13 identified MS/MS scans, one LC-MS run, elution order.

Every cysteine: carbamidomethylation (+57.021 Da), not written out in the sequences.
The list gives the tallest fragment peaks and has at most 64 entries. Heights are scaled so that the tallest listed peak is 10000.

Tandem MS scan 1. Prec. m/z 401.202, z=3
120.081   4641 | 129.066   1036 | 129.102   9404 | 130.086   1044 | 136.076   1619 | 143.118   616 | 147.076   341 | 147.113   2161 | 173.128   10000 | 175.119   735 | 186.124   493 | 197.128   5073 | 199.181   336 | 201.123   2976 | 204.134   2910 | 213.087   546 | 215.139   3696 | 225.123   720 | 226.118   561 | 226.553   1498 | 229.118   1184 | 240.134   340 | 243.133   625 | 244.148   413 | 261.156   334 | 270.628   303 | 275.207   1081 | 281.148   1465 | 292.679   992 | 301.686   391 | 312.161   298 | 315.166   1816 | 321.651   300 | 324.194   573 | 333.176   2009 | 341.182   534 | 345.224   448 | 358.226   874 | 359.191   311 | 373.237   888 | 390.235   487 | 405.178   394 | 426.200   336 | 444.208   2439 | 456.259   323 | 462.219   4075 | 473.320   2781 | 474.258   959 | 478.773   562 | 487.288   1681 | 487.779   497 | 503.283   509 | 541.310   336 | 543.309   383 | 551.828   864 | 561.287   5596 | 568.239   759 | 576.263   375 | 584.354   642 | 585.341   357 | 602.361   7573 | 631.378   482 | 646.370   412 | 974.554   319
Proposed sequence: M(ox)KEYFPDKK (90%)
Theoretical neutral mass: 1200.5849 Da; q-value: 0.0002
Matched peaks:
- y1-H2O, 129.102
- F immonium, 120.081
- y1, 147.113
- y4, 487.288
- Y immonium, 136.076
- y2, 275.207
- y1-NH3, 130.086
- b4, 568.239
- b3-CH4SO, 341.182
- y3, 390.235
- y4 2+, 244.148
- b3, 405.178

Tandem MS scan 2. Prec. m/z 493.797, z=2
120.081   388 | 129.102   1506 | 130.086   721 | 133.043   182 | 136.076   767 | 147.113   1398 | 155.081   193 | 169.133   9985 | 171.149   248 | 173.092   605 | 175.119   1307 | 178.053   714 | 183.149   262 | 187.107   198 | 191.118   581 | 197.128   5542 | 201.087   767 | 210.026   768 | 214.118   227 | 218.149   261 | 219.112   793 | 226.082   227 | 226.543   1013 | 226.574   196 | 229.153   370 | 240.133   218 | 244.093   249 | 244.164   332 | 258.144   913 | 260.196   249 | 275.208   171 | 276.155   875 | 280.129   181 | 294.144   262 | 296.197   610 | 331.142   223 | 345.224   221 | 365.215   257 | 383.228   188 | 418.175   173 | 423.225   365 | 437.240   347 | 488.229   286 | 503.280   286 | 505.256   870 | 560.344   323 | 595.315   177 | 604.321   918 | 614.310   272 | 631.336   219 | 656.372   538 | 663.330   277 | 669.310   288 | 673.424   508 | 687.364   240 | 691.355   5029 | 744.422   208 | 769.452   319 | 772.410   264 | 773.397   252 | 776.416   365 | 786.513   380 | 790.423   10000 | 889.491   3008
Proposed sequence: AEIIDAVKK (90%)
Theoretical neutral mass: 985.5808 Da; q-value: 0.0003
Matched peaks:
- y1-H2O, 129.102
- y1, 147.113
- b2, 201.087
- y1-NH3, 130.086
- a2, 173.092
- y6, 673.424
- y7, 786.513
- y5, 560.344
- y2, 275.208

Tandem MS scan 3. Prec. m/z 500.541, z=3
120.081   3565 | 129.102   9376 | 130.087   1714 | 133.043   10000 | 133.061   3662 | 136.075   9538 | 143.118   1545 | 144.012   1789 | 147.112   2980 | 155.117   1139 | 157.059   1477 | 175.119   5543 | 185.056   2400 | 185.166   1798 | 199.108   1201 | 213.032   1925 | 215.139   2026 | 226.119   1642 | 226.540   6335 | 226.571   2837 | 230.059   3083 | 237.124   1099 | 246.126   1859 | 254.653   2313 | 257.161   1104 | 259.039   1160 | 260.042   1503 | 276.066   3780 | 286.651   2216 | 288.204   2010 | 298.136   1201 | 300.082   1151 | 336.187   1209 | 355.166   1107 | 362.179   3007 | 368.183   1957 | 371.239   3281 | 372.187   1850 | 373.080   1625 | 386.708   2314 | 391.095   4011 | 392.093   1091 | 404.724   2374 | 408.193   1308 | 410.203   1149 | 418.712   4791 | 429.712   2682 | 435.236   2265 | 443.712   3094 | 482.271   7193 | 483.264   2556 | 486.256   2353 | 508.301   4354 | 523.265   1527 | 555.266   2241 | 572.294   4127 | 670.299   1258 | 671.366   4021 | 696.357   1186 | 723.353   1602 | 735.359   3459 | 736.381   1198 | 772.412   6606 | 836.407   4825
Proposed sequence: CDDCITYHM(ox)IR (99%)
Theoretical neutral mass: 1498.6003 Da; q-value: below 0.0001
Matched peaks:
- a1, 133.043
- Y immonium, 136.075
- y6-CH4SO, 772.412
- y1, 175.119
- y6, 836.407
- y6 2+, 418.712
- y4-CH4SO, 508.301
- y4, 572.294
- y5-CH4SO, 671.366
- b3, 391.095
- b2, 276.066
- y5, 735.359
- y3-CH4SO, 371.239
- y6-CH4SO 2+, 386.708
- y4-CH4SO 2+, 254.653
- y3, 435.236
- y8 2+, 555.266
- y4 2+, 286.651
- y2, 288.204
- y5 2+, 368.183
- b3-H2O, 373.080
- y8-CH4SO 2+, 523.265
- y10 2+, 670.299
- y5-CH4SO 2+, 336.187
- y6-NH3 2+, 410.203

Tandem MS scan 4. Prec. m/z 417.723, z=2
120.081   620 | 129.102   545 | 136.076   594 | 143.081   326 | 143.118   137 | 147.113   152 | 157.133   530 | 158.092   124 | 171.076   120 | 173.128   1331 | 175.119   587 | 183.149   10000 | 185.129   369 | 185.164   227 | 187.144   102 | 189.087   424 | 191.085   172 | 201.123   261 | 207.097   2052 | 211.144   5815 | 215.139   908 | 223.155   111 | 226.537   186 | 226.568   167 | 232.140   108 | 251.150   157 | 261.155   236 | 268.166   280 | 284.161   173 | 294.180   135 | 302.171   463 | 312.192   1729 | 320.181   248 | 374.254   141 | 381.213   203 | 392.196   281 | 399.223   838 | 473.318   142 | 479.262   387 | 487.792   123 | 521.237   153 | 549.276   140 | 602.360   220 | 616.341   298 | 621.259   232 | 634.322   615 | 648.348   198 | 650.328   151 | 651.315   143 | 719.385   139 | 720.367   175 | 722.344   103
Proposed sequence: TVLEMGGK (90%)
Theoretical neutral mass: 833.4317 Da; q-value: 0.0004
Matched peaks:
- a2, 173.128
- y6, 634.322
- y1-H2O, 129.102
- y4, 392.196
- b2, 201.123
- y3, 261.155
- y5, 521.237
- y1, 147.113

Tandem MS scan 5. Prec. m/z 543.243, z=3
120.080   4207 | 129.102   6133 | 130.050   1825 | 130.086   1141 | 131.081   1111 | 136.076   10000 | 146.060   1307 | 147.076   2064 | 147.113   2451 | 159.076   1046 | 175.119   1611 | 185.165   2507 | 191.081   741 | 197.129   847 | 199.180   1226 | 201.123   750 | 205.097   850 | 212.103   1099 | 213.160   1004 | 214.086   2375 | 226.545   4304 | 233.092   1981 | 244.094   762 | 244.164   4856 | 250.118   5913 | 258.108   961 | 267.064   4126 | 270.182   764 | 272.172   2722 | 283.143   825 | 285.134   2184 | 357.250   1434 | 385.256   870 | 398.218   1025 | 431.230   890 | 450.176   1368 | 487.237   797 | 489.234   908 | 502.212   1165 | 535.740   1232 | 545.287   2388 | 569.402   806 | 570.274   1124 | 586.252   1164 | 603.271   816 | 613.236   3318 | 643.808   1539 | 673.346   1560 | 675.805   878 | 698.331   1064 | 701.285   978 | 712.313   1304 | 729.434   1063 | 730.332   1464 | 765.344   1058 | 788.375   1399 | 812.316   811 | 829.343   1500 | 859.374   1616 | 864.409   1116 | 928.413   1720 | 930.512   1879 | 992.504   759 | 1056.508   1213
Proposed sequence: NYFM(ox)KVQDYM(ox)EK (99%)
Theoretical neutral mass: 1626.7058 Da; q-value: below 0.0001
Matched peaks:
- Y immonium, 136.076
- y1-H2O, 129.102
- a2, 250.118
- F immonium, 120.080
- y1, 147.113
- y7, 928.413
- y10-CH4SO 2+, 643.808
- y6, 829.343
- y8, 1056.508
- y4, 586.252
- y1-NH3, 130.086
- y7-CH4SO, 864.409
- y3 2+, 212.103
- y6-CH4SO, 765.344
- y5, 701.285
- y10 2+, 675.805
- b9 2+, 603.271
- y6-NH3, 812.316
- y8-CH4SO, 992.504

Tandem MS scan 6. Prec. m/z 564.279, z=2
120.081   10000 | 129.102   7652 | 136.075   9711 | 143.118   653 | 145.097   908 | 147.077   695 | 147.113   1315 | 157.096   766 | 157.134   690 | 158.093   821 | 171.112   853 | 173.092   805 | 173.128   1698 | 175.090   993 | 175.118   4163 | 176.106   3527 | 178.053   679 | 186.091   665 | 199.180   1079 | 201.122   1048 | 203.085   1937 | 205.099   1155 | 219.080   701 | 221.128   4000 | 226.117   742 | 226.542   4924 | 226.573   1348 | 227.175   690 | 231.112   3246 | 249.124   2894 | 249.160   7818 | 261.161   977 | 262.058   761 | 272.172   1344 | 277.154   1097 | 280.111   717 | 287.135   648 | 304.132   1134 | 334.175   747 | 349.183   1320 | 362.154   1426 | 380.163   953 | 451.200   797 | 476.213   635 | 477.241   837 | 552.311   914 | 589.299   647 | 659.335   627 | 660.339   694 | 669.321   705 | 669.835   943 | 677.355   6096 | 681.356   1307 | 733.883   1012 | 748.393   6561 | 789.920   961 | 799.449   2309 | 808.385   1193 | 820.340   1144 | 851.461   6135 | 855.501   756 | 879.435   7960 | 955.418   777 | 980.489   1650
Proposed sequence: FTMAISQSSR (99%)
Theoretical neutral mass: 1126.5441 Da; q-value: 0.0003
Matched peaks:
- F immonium, 120.081
- y8, 879.435
- y7, 748.393
- y6, 677.355
- y1, 175.118
- a2, 221.128
- b2-H2O, 231.112
- b2, 249.124
- int MA, 203.085
- int IS-CO, 173.128
- y9, 980.489
- b3-H2O, 362.154
- y3, 349.183
- int TMA, 304.132
- int IS, 201.122
- int MA-CO, 175.090
- b3, 380.163
- y4, 477.241
- y1-NH3, 158.093
- b4, 451.200

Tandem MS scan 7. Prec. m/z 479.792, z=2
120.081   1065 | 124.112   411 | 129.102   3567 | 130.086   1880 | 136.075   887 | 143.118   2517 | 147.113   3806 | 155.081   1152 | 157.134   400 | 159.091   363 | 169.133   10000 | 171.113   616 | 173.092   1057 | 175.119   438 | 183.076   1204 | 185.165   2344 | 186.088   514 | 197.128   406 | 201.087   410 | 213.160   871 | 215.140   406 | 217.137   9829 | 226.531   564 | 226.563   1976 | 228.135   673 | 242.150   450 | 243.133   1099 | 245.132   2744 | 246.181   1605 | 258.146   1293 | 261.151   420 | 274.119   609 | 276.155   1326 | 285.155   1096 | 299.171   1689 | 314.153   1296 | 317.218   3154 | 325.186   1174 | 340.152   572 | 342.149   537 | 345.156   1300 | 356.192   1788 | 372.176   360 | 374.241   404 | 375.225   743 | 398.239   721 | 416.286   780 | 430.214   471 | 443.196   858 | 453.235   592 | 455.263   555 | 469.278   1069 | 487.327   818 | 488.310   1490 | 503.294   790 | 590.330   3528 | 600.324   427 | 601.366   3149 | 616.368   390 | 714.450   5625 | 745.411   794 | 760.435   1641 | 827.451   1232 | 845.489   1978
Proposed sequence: LMINAVAVK (99%)
Theoretical neutral mass: 957.5681 Da; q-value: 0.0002
Matched peaks:
- a2, 217.137
- y7, 714.450
- y1, 147.113
- y1-H2O, 129.102
- y3, 317.218
- y6, 601.366
- b2, 245.132
- y8, 845.489
- y1-NH3, 130.086
- int NAVA, 356.192
- int INA, 299.171
- y2, 246.181
- int NAV, 285.155
- y5, 487.327
- y4, 416.286
- int INAV, 398.239
- int MINA, 430.214
- int AVA, 242.150

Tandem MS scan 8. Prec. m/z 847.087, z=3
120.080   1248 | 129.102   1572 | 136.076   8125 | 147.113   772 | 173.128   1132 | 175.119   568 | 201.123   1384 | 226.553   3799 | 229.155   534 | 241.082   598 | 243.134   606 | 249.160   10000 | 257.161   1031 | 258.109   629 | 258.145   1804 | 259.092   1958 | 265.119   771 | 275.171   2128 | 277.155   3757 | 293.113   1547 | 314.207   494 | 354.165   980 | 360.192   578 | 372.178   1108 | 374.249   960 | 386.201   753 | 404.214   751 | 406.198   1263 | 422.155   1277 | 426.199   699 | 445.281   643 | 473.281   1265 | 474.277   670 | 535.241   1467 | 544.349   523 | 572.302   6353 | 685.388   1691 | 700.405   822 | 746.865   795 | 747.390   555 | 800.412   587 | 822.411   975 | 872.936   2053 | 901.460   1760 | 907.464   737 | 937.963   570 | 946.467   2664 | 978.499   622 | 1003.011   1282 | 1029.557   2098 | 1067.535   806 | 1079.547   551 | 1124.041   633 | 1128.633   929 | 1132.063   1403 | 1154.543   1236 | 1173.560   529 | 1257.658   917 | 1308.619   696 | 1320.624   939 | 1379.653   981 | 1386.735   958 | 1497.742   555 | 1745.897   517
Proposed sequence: LYEELFTEQEEVKTDIPAEQK (99%)
Theoretical neutral mass: 2538.2377 Da; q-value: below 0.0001
Matched peaks:
- a2, 249.160
- Y immonium, 136.076
- y5, 572.302
- b2, 277.155
- y16 2+, 946.467
- y2, 275.171
- y9, 1029.557
- y15 2+, 872.936
- int EE, 259.092
- y2-NH3, 258.145
- y8, 901.460
- y6, 685.388
- y1-H2O, 129.102
- int YE, 293.113
- b4, 535.241
- y19 2+, 1132.063
- y17 2+, 1003.011
- int YEE, 422.155
- b3, 406.198
- F immonium, 120.080
- int EEL, 372.178
- y2-H2O, 257.161
- int EEL-H2O, 354.165
- y14 2+, 822.411
- y10, 1128.633
- y11, 1257.658
- y18 2+, 1067.535
- y1, 147.113
- int YE-CO, 265.119
- y3-H2O, 386.201
- y3, 404.214
- int PAEQ, 426.199
- b19-H2O 2+, 1124.041
- int EQ, 258.109
- int EL, 243.134
- int EE-H2O, 241.082
- y7, 800.412
- y16-NH3 2+, 937.963
- y13-NH3, 1497.742

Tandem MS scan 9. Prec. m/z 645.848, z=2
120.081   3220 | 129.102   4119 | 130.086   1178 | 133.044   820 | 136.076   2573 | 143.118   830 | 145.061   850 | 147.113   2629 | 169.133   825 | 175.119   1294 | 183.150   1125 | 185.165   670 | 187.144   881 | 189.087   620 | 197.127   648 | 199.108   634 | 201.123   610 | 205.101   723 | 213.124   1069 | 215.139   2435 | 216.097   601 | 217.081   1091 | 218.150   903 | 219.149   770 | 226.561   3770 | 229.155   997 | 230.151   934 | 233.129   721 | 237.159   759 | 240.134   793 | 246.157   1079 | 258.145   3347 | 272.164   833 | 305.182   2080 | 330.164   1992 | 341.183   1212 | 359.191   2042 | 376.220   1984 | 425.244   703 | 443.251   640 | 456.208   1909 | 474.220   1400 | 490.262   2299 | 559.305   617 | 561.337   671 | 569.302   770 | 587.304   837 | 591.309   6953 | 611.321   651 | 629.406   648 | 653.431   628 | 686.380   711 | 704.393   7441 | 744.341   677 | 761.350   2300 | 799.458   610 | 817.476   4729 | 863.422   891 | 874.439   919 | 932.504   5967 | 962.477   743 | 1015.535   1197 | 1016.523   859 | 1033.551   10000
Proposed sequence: SGITDLLTNASAK (99%)
Theoretical neutral mass: 1289.6827 Da; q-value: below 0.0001
Matched peaks:
- y10, 1033.551
- y7, 704.393
- y6, 591.309
- y9, 932.504
- y8, 817.476
- y1-H2O, 129.102
- b3, 258.145
- y1, 147.113
- int IT, 215.139
- y5, 490.262
- y3, 305.182
- b4, 359.191
- int ITD, 330.164
- y4, 376.220
- b5-H2O, 456.208
- b5, 474.220
- b4-H2O, 341.183
- y10-H2O, 1015.535
- y1-NH3, 130.086
- int TD, 217.081
- a3, 230.151
- y2, 218.150
- int IT-CO, 187.144
- y10-NH3, 1016.523
- b2, 145.061
- b6, 587.304
- b3-H2O, 240.134
- y7-H2O, 686.380
- int IT-H2O, 197.127
- int ITDL, 443.251
- int TD-CO, 189.087
- a6, 559.305
- y2-NH3, 201.123
- int TN, 216.097

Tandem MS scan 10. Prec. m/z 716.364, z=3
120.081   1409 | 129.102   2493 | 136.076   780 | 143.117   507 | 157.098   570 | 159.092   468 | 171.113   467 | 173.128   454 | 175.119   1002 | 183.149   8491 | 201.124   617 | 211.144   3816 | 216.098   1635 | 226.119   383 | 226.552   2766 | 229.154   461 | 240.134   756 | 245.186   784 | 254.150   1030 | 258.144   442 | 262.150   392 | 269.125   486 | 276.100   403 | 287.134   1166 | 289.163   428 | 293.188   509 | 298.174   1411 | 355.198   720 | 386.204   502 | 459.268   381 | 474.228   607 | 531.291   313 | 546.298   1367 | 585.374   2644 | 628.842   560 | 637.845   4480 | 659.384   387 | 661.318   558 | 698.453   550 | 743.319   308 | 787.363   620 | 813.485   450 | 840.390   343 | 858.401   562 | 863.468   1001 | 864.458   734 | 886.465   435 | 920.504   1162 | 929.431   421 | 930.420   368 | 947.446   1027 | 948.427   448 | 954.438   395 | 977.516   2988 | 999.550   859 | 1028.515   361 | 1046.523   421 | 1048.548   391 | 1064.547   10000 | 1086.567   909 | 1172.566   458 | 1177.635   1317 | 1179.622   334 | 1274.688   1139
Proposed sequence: WDGKGYPSGLSGEDIPLISR (90%)
Theoretical neutral mass: 2146.0695 Da; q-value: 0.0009
Matched peaks:
- y5, 585.374
- y1, 175.119
- y10, 1086.567
- y9, 999.550
- Y immonium, 136.076
- y12 2+, 628.842
- y6, 698.453
- y5 2+, 293.188
- W immonium, 159.092
- y7, 813.485
- b9, 948.427
- y17-NH3 2+, 886.465
- y2, 262.150
- b9-H2O, 930.420

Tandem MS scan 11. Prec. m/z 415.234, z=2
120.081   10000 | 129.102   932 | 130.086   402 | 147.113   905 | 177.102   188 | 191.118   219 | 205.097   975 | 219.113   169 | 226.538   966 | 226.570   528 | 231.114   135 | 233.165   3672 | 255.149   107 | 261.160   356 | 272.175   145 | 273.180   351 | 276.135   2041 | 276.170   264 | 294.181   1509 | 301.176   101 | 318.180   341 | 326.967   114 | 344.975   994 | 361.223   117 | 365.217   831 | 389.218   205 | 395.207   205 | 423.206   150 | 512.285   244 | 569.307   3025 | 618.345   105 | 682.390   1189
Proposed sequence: FLGFAFK (99%)
Theoretical neutral mass: 828.4534 Da; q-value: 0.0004
Matched peaks:
- F immonium, 120.081
- a2, 233.165
- y5, 569.307
- int GFA, 276.135
- y2, 294.181
- y6, 682.390
- int GF, 205.097
- y1-H2O, 129.102
- y1, 147.113
- y3, 365.217
- y1-NH3, 130.086
- b2, 261.160
- b3, 318.180
- y2-H2O, 276.170
- y4, 512.285
- int FA-CO, 191.118
- int LGFA, 389.218
- int GF-CO, 177.102
- int FA, 219.113

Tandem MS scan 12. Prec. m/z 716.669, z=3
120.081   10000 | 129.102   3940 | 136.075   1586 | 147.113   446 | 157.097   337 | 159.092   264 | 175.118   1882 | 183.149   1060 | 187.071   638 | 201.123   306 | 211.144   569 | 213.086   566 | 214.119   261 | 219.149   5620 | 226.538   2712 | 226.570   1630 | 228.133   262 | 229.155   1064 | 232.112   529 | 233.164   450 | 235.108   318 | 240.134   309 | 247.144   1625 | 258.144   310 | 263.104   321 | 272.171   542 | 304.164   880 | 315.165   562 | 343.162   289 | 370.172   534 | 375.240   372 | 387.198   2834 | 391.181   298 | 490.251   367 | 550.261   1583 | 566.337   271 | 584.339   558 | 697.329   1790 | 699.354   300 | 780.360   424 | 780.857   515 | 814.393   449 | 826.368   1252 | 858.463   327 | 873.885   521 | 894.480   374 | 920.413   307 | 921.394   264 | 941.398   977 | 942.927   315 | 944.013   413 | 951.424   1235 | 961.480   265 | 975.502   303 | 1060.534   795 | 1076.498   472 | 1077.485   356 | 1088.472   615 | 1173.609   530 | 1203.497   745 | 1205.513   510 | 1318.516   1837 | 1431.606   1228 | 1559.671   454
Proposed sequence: FVGVGEKIDDFDEFYPDR (99%)
Theoretical neutral mass: 2146.9848 Da; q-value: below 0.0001
Matched peaks:
- F immonium, 120.081
- a2, 219.149
- int VG-CO, 129.102
- y3, 387.198
- y1, 175.118
- y10, 1318.516
- y5, 697.329
- b2, 247.144
- Y immonium, 136.075
- y4, 550.261
- y6, 826.368
- y16 2+, 951.424
- y11, 1431.606
- y7, 941.398
- b3, 304.164
- b10, 1060.534
- y9, 1203.497
- int GE, 187.071
- y8, 1088.472
- int PD, 213.086
- int GEK, 315.165
- y3-NH3, 370.172
- y12 2+ M+1, 780.857
- y12 2+, 780.360
- int VG, 157.097
- int DF, 263.104
- int DF-CO, 235.108
- y16-NH3 2+, 942.927
- int EK, 258.144
- int EK-H2O, 240.134
- int GVGE, 343.162
- int GVG, 214.119

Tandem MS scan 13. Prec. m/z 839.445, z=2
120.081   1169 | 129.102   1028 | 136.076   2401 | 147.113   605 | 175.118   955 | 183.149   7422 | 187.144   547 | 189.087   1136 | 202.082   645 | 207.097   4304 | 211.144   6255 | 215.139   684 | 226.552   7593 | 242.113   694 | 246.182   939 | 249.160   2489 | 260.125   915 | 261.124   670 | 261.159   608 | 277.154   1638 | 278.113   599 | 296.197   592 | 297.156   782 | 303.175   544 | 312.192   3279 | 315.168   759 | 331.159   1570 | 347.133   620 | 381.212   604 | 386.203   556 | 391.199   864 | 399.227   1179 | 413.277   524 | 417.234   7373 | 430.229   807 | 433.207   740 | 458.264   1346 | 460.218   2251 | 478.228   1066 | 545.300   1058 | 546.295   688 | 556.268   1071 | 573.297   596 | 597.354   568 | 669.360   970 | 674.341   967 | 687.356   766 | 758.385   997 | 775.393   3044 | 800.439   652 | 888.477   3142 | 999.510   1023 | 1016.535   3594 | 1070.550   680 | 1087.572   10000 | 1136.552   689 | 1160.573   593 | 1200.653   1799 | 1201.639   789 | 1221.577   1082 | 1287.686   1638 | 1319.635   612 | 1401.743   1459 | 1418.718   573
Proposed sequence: LYNSIAQLTEELQR (99%)
Theoretical neutral mass: 1676.8733 Da; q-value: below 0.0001
Matched peaks:
- y9, 1087.572
- y8, 1016.535
- y7, 888.477
- y6, 775.393
- a2, 249.160
- Y immonium, 136.076
- b4-H2O, 460.218
- y10, 1200.653
- b2, 277.154
- y11, 1287.686
- y12, 1401.743
- b4, 478.228
- y4, 545.300
- y8-NH3, 999.510
- y5, 674.341
- y1, 175.118
- b3, 391.199
- int NSI-H2O, 297.156
- int NSI, 315.168
- y9-NH3, 1070.550
- b5-H2O, 573.297
- int NSIA, 386.203
- y2, 303.175

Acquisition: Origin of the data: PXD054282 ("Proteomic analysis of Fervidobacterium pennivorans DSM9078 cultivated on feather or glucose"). The sample was prepared from Fervidobacterium pennivorans DSM 9078. The sample: strain: DSM 9078; genome: CP003260. enzyme=trypsin. The instrument was Orbitrap Exploris 480.